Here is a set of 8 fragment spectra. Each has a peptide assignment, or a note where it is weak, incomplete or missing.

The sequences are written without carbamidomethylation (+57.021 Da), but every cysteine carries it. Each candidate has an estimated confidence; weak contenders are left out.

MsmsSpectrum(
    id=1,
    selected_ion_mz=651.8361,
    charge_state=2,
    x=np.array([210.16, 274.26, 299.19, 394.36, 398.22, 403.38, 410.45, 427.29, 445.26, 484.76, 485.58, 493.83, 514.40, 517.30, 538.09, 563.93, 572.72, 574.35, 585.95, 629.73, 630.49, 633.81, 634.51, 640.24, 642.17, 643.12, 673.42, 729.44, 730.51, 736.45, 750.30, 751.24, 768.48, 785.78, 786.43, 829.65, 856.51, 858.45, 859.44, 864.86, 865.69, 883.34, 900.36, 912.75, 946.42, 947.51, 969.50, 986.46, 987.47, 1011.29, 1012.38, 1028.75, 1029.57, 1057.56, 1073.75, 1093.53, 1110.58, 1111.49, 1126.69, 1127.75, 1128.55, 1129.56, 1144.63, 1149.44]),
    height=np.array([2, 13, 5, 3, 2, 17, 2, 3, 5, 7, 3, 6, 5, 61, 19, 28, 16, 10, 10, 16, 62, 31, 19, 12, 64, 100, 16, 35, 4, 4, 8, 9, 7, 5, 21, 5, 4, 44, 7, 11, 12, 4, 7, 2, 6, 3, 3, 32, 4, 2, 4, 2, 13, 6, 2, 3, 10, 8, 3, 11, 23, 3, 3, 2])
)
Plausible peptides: {"ASSAQEVLNEVR": "99%"}
Monoisotopic mass: 1301.6575 Da | Backbone bonds with an ion: 10 of 11
What each peak is: 274.26 = y2 | 403.38 = y3 | 517.30 = y4 | 630.49 = y5 | 729.44 = y6 | 858.45 = y7 | 986.46 = y8 | 493.83 = y8++ | 1057.56 = y9 | 1144.63 = y10 | 572.72 = y10++ | 445.26 = b5 | 574.35 = b6 | 673.42 = b7 | 786.43 = b8 | 900.36 = b9 | 1029.57 = b10 | 1128.55 = b11 | 969.50 = y8-NH3 | 1126.69 = y10-H2O | 563.93 = y10-H2O++ | 299.19 = b4-H2O | 427.29 = b5-H2O | 768.48 = b8-H2O | 1110.58 = b11-H2O | 643.12 = prec-H2O++ | 730.51 = y6 M+1 | 859.44 = y7 M+1 | 987.47 = y8 M+1 | 1111.49 = b11-H2O M+1 | 1129.56 = b11 M+1

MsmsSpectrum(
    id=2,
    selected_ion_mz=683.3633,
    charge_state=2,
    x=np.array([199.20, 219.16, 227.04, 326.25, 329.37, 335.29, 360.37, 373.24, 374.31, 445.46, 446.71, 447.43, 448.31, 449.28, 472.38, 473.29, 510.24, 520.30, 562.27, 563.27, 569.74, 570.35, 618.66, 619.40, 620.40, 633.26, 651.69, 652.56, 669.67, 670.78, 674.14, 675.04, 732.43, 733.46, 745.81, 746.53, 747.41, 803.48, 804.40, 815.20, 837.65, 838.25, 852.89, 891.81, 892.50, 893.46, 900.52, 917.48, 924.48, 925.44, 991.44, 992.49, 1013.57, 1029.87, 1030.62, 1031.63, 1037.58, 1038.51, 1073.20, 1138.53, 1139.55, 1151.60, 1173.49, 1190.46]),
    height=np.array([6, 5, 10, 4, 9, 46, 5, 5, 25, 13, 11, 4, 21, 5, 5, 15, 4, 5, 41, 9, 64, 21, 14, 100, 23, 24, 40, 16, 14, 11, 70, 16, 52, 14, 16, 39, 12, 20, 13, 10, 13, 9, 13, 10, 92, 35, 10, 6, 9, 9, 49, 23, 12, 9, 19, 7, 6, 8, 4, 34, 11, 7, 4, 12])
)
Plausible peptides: {"LLFVCLGNICR as its M+1 isotope": "99%"}
Monoisotopic mass: 1363.7104 Da | Backbone bonds with an ion: 9 of 10
What each peak is: 335.29 = y2 | 448.31 = y3 | 562.27 = y4 | 619.40 = y5 | 732.43 = y6 | 892.50 = y7 | 446.71 = y7++ | 991.44 = y8 | 1138.53 = y9 | 569.74 = y9++ | 227.04 = b2 | 374.31 = b3 | 473.29 = b4 | 633.26 = b5 | 746.53 = b6 | 803.48 = b7 | 917.48 = b8 | 1030.62 = b9 | 1190.46 = b10 | 900.52 = b8-NH3 | 1013.57 = b9-NH3 | 1173.49 = b10-NH3 | 199.20 = a2 | 445.46 = a4 | 674.14 = prec-H2O++ | 449.28 = y3 M+1 | 563.27 = y4 M+1 | 620.40 = y5 M+1 | 733.46 = y6 M+1 | 747.41 = b6 M+1 | 804.40 = b7 M+1 | 893.46 = y7 M+1 | 992.49 = y8 M+1 | 1031.63 = b9 M+1 | 1139.55 = y9 M+1

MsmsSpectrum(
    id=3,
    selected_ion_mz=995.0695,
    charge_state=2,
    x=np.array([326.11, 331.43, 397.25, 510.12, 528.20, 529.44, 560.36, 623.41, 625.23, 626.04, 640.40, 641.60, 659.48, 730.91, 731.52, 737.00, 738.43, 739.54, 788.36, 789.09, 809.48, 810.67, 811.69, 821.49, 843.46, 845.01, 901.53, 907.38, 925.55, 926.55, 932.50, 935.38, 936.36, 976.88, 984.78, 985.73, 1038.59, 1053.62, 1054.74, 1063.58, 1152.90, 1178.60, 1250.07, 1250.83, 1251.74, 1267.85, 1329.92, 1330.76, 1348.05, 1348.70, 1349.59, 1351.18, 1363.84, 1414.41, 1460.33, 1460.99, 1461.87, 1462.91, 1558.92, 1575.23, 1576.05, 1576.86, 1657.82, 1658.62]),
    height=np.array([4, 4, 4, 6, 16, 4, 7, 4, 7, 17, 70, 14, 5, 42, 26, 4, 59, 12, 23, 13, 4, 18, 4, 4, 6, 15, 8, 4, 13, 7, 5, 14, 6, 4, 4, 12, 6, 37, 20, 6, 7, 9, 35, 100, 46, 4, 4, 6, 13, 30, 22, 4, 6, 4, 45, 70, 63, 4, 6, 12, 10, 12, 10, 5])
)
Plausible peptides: {"GEILDPLPDLDGIPIVLAK as its M+1 isotope": "99%"}
Monoisotopic mass: 1987.1241 Da | Backbone bonds with an ion: 11 of 18
What each peak is: 331.43 = y3 | 640.40 = y6 | 810.67 = y8 | 925.55 = y9 | 1038.59 = y10 | 1250.83 = y12 | 626.04 = y12++ | 1363.84 = y13 | 1460.99 = y14 | 730.91 = y14++ | 788.36 = y15++ | 845.01 = y16++ | 901.53 = y17++ | 528.20 = b5 | 625.23 = b6 | 738.43 = b7 | 1063.58 = b10 | 1178.60 = b11 | 1348.70 = b13 | 1657.82 = b16 | 623.41 = y6-NH3 | 510.12 = b5-H2O | 932.50 = b9-H2O | 1330.76 = b13-H2O | 985.73 = prec-H2O++ | 739.54 = b7 M+1 | 811.69 = y8 M+1 | 926.55 = y9 M+1 | 1251.74 = y12 M+1 | 1349.59 = b13 M+1 | 1461.87 = y14 M+1 | 1658.62 = b16 M+1

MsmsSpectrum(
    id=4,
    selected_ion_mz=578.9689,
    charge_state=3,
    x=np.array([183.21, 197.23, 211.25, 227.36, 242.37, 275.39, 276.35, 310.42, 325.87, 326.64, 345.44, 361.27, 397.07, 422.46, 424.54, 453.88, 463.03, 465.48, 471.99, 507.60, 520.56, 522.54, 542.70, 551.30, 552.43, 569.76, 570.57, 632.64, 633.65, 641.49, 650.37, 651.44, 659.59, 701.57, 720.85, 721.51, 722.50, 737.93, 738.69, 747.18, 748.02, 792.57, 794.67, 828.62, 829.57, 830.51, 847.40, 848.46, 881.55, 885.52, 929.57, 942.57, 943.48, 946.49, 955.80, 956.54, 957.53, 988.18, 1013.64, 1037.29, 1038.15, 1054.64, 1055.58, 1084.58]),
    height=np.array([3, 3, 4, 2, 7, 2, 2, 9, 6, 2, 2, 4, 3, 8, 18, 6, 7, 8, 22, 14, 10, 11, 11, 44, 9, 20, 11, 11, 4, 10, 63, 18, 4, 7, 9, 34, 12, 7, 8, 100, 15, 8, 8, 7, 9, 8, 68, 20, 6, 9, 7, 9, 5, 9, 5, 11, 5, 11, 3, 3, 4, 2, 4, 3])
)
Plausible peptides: {"IKPGGDLFNAAVEM(ox)GAK as its M+1 isotope": "99%"}
Monoisotopic mass: 1732.8818 Da | Backbone bonds with an ion: 10 of 16
What each peak is: 275.39 = y3 | 422.46 = y4 | 551.30 = y5 | 650.37 = y6 | 325.87 = y6++ | 721.51 = y7 | 361.27 = y7++ | 792.57 = y8 | 453.88 = y9++ | 641.49 = y12++ | 747.18 = y15++ | 242.37 = b2 | 227.36 = b5++ | 828.62 = b8 | 942.57 = b9 | 471.99 = b9++ | 1013.64 = b10 | 507.60 = b10++ | 1084.58 = b11 | 542.70 = b11++ | 794.67 = b16++ | 552.43 = y5 M+1 | 651.44 = y6 M+1 | 722.50 = y7 M+1 | 943.48 = b9 M+1

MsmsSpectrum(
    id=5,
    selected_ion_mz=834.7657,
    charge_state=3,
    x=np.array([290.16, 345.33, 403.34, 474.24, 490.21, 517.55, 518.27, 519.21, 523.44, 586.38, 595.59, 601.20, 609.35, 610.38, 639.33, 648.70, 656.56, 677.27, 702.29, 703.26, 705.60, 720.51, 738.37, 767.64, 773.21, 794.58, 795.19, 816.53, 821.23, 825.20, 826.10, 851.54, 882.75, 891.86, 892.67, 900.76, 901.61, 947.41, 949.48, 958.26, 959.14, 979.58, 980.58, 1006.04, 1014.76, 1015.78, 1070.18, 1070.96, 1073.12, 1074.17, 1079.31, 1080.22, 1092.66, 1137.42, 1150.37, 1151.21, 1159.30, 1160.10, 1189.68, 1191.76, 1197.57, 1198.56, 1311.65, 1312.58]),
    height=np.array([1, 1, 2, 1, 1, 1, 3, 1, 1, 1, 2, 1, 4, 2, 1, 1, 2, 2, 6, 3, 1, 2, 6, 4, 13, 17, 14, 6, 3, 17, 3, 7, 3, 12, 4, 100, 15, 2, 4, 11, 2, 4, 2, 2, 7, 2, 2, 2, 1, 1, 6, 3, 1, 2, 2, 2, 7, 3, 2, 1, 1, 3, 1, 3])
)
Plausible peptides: {"ALCELDPDNRQPLKIEGYLTR as its M+1 isotope": "99%"}
Monoisotopic mass: 2500.2744 Da | Backbone bonds with an ion: 11 of 20
What each peak is: 609.35 = y5 | 738.37 = y6 | 851.54 = y7 | 979.58 = y8 | 1189.68 = y10 | 595.59 = y10++ | 794.58 = y13++ | 900.76 = y15++ | 958.26 = y16++ | 1014.76 = y17++ | 1079.31 = y18++ | 1159.30 = y19++ | 773.21 = y19+++ | 474.24 = b4 | 702.29 = b6 | 1312.58 = b11 | 1070.18 = y18-H2O++ | 891.86 = y15-H2O++ or y15-NH3++ | 610.38 = y5 M+1 | 703.26 = b6 M+1 | 980.58 = y8 M+1

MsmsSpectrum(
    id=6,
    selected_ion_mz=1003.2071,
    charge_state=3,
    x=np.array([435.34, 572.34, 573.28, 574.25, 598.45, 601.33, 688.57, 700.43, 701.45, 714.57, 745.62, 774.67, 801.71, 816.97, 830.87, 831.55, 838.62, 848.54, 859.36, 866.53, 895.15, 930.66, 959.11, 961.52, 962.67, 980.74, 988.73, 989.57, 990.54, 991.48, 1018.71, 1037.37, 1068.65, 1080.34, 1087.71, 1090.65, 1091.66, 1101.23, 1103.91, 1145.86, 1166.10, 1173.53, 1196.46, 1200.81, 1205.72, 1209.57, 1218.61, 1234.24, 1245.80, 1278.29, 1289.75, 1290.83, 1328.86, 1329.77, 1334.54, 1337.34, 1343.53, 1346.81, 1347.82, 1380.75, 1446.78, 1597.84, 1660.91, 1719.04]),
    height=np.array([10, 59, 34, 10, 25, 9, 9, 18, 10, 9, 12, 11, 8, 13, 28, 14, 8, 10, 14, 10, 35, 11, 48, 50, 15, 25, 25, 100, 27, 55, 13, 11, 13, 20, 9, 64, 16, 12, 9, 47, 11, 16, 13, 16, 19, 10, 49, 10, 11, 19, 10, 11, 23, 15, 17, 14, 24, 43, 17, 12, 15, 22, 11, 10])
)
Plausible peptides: {"IANHLLWLGPFLADVGAQTPFFYIFR as its M+1 isotope": "99%"}
Monoisotopic mass: 3005.5956 Da | Backbone bonds with an ion: 15 of 25
What each peak is: 435.34 = y3 | 598.45 = y4 | 745.62 = y5 | 989.57 = y7 | 1090.65 = y8 | 1218.61 = y9 | 1289.75 = y10 | 1346.81 = y11 | 1080.34 = y19++ | 1173.53 = y20++ | 848.54 = b7 | 961.52 = b8 | 1018.71 = b9 | 688.57 = b12++ | 1446.78 = b13 | 1660.91 = b15 | 895.15 = b17++ | 959.11 = b18++ | 1343.53 = b24++ | 1245.80 = b11-NH3 | 1087.71 = a10 | 962.67 = b8 M+1 | 990.54 = y7 M+1 | 1091.66 = y8 M+1 | 1347.82 = y11 M+1

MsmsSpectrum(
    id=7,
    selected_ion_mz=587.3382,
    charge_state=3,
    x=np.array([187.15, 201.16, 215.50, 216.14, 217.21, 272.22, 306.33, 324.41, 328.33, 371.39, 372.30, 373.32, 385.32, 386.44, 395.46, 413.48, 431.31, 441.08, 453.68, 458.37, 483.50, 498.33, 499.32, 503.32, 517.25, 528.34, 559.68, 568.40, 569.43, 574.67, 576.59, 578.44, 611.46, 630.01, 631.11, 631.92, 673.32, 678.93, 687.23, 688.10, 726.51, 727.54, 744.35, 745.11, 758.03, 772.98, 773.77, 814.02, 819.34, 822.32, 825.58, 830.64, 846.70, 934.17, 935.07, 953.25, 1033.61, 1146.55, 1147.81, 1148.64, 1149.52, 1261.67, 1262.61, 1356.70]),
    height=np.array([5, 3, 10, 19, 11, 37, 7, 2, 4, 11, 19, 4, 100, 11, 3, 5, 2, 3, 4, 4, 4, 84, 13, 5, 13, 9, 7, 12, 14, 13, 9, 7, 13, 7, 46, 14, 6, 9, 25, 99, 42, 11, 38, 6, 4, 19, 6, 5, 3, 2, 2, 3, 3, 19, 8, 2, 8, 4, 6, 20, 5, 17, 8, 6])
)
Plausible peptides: {"TLLSLDQYVDLIIPR as its M+1 isotope": "99%"}
Monoisotopic mass: 1757.9927 Da | Backbone bonds with an ion: 9 of 14
What each peak is: 272.22 = y2 | 385.32 = y3 | 498.33 = y4 | 611.46 = y5 | 306.33 = y5++ | 726.51 = y6 | 825.58 = y7 | 413.48 = y7++ | 772.98 = y13++ | 328.33 = b3 | 528.34 = b5 | 1033.61 = b9 | 517.25 = b9++ | 1148.64 = b10 | 574.67 = b10++ | 1261.67 = b11 | 631.11 = b11++ | 688.10 = b12++ | 744.35 = b13++ | 1356.70 = b12-H2O | 678.93 = b12-H2O++ | 187.15 = a2 | 499.32 = y4 M+1 | 727.54 = y6 M+1 | 1149.52 = b10 M+1 | 1262.61 = b11 M+1

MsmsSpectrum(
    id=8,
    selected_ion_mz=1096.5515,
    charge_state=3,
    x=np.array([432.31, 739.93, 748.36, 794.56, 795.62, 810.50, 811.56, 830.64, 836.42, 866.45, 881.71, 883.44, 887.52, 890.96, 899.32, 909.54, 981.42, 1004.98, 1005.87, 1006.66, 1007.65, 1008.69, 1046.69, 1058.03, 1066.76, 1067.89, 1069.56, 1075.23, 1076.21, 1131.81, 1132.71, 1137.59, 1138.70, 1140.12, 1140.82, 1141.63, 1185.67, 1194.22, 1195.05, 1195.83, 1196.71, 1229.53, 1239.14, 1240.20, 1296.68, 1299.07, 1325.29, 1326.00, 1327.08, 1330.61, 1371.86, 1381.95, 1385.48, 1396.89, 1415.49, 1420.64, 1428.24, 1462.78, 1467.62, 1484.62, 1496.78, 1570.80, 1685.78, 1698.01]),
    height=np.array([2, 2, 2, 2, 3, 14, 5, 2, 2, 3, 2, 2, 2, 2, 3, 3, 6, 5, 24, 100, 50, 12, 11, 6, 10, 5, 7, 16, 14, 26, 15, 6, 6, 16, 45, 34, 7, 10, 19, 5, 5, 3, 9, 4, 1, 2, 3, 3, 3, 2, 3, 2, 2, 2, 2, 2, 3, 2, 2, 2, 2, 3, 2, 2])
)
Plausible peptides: {"YLGMDTWN(deam)NPPKELTEAMGMPVPPALLTAK as its M+1 isotope": "55%", "YLGMDTWNN(deam)PPKELTEAMGMPVPPALLTAK as its M+1 isotope": "30%", "YLGMDTWNNPPKELTEAMGMPVPPALLTAK as its M+2 isotope": "5%"}
Either deamidation, or the instrument picked a heavier isotope.
What each peak is for the first candidate: 432.31 = y4 | 810.50 = y8 | 909.54 = y9 | 1006.66 = y10 | 1137.59 = y11 | 1396.89 = y14 | 881.71 = b15++ | 981.42 = b17++ | 1046.69 = b18++ | 1075.23 = b19++ | 1140.82 = b20++ | 1239.14 = b22++ | 1371.86 = b25++ | 1428.24 = b26++ | 1484.62 = b27++ | 1570.80 = b29++ | 1066.76 = b19-H2O++ | 1131.81 = b20-H2O++ | 1327.08 = b24-H2O++ | 811.56 = y8 M+1 | 1007.65 = y10 M+1 | 1138.70 = y11 M+1

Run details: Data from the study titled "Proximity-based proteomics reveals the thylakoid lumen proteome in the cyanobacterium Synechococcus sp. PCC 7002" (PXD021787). The study's record names Synechococcus sp. and Picosynechococcus sp. PCC 7002. Digest: trypsin. Which instrument? Q Exactive HF-X. MS2 resolution: low (0.5 m/z tolerance).